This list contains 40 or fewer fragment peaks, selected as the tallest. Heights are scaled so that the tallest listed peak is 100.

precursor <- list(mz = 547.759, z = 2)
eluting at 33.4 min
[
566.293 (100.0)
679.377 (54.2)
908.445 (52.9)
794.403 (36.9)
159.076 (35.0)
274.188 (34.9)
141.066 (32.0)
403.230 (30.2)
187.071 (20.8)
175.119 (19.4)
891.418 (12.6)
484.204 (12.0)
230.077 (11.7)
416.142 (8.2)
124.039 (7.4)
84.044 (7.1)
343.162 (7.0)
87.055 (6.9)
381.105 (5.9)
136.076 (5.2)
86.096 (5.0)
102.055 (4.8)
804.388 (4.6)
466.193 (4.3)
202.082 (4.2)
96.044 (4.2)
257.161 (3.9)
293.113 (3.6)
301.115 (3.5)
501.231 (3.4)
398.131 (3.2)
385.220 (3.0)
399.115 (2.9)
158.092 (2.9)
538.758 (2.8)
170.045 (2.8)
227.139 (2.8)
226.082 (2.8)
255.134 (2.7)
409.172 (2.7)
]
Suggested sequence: GENDLYEVR - confident
Molecular formula: C46H71N13O18; Monoisotopic mass: 1093.5040 Da; Intensity explained: 85%; Protein match: Thylakoid membrane protein slr0575 (KIW84_011567, A0A9D5BFD0); Observed mass: 1093.503 Da; Order not shown by the fragments: G1-E2
Fragment ions: immonium E-H2O (84.044), immonium L/I (86.096), immonium N (87.055), immonium E (102.055), immonium Y (136.076), y1-NH3 (158.092), a2 (159.076), y1 (175.119), b2 (187.071), ND-CO internal (202.082), ND internal (230.077), y2-NH3 (257.161), y2 (274.188), YE internal (293.113), b3 (301.115), NDL internal (343.162), y3-H2O (385.220), b4-H2O (398.131), b4-NH3 (399.115), y3 (403.230), b4 (416.142), parent-H2O^2 (538.758), y4 (566.293), y5 (679.377), y6 (794.403), y7-NH3 (891.418), y7 (908.445)

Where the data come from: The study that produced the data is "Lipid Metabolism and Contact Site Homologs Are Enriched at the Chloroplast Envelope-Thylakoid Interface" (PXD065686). Species sampled: Lathyrus oleraceus. Recorded for this sample: material: chloroplast membrane fraction; extract: sucrose gradient membrane fraction, in-gel tryptic digest. Protease: trypsin. Note that the instrument was Orbitrap Eclipse.